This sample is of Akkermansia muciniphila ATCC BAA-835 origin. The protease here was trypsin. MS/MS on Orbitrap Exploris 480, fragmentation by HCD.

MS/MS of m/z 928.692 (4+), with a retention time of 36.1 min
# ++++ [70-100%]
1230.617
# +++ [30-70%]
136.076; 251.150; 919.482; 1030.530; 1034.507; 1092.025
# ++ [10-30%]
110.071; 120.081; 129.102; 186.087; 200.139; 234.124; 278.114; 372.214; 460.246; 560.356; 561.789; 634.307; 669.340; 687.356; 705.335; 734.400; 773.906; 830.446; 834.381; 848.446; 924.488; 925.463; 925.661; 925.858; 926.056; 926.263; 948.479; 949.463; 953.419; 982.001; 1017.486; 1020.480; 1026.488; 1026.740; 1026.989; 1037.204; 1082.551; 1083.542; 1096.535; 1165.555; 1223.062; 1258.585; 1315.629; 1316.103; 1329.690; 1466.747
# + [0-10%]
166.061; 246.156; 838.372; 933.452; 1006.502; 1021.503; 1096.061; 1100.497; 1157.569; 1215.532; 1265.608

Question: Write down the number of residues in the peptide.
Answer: Its length is 33 residues.

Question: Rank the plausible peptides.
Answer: LHPLVC(pam)NAYNADFDGDQMAVHVPLSVEAQMEAR
Conf.: probable
Other possibilities: none close

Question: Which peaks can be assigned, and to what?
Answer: 110.071 (immonium H) | 120.081 (immonium F) | 136.076 (immonium Y) | 186.087 (internal NA) | 246.156 (y2) | 251.150 (b2) | 278.114 (internal YN) | 460.246 (b8(2+)) | 560.356 (b5) | 634.307 (y5) | 669.340 (internal PLVC(pam)NA) | 705.335 (y6) | 734.400 (b6) | 830.446 (b7-H2O) | 834.381 (y7) | 848.446 (b7) | 919.482 (b8) | 933.452 (y8) | 948.479 (y17(2+)) | 1020.480 (y9) | 1034.507 (y19(2+)) | 1082.551 (b9) | 1092.025 (y20(2+)) | 1165.555 (y21(2+)) | 1223.062 (y22(2+)) | 1230.617 (y11) | 1258.585 (y23(2+)) | 1329.690 (y12) | 1466.747 (y13)

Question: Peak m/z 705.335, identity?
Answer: Ion y6 is the peak at m/z 705.335: the last 6 residues (AQMEAR), charge 1+.

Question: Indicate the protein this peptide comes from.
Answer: DNA-directed RNA polymerase subunit beta' (rpoC, B2UQY1), residues 453 to 485.

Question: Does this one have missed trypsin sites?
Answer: No missed cleavages.

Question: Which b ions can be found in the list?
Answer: b2, b5, b6, b7, b8 and b9.